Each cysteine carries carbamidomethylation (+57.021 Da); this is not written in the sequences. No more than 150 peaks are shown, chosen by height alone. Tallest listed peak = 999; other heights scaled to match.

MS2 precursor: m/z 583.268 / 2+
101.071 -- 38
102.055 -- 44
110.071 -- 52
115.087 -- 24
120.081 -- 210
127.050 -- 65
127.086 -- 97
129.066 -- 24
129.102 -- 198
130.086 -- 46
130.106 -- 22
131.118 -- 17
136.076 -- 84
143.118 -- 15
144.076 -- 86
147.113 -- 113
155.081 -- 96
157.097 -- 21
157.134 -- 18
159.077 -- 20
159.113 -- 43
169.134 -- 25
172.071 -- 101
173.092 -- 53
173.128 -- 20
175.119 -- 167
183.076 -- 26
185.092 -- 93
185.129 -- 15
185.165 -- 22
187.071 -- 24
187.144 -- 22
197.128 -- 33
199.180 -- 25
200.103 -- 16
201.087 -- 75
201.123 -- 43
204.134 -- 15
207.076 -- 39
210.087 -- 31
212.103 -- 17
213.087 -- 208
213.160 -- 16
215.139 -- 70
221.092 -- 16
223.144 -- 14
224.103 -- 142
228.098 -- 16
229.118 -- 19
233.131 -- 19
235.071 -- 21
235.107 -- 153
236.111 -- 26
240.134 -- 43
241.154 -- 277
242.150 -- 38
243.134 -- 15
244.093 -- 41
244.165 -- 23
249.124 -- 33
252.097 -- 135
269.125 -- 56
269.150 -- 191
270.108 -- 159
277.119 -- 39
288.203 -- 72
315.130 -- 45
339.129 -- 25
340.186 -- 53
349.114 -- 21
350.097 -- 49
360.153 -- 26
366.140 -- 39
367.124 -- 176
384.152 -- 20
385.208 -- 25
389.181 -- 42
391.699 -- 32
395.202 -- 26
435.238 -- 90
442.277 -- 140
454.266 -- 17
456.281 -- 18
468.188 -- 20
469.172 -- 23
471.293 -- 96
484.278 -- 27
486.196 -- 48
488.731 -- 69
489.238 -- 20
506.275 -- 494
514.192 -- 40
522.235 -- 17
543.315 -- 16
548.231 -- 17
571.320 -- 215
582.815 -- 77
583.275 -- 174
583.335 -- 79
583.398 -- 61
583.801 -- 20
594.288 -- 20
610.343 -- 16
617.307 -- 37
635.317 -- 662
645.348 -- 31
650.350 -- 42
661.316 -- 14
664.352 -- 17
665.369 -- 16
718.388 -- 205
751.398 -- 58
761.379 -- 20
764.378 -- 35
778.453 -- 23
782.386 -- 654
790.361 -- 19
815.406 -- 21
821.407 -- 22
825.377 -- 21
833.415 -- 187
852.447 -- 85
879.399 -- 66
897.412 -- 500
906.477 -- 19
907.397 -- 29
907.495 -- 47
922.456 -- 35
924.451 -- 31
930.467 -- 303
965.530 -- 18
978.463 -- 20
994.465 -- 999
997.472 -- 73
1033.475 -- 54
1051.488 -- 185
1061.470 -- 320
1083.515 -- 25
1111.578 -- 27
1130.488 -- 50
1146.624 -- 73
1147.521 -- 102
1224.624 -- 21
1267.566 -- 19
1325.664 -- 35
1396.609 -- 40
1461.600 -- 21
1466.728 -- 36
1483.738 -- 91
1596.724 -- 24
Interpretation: NGPDFEAM[Oxidation]IR
ID confidence: 99%
Runners-up: none close
Mods: oxidation on M8; Formula: C49H76N14O17S; Calculated mass: 1164.5234 Da; Intensity explained: 59%; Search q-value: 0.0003; Precursor neutral mass: 1164.521 Da
Labelled peaks: 994.465 [y8], 635.317 [y5], 782.386 [y6], 897.412 [y7], 506.275 [y4], 930.467 [y8-CH4SO], 571.320 [y5-CH4SO], 120.081 [imm F], 213.087 [internal PD], 718.388 [y6-CH4SO], 833.415 [y7-CH4SO], 1051.488 [y9], 367.124 [b4-NH3], 175.119 [y1], 270.108 [internal GPD], 442.277 [y4-CH4SO], 252.097 [b3-NH3], 172.071 [b2], 127.086 [internal GP-CO], 155.081 [internal GP], 185.092 [internal PD-CO], 435.238 [y3], 144.076 [a2], 201.087 [internal EA], 288.203 [y2], 488.731 [y8-H2O^2], 879.399 [y7-H2O], 269.125 [b3], 1033.475 [y9-H2O], 173.092 [internal EA-CO], 102.055 [imm E], 514.192 [b5-NH3], 277.119 [internal FE], 366.140 [b4-H2O], 617.307 [y5-H2O], 764.378 [y6-H2O], 249.124 [internal FE-CO], 391.699 [y6^2], 360.153 [internal PDF], 183.076 [internal EA-H2O], 384.152 [b4]

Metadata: The origin of the sample is Nicotiana benthamiana. The sample: material: leaf nuclear fractions and isolated Cajal bodies; extract: fluorescence-activated sorted nuclei and particles, crosslink reversed; method: label-free, Orbitrap Exploris 480, top20 HCD; pooled peak list. The peptides result from digestion with trypsin. Peaks come from MaxQuant's processed lists, in which most multiply charged fragments are given as 1+.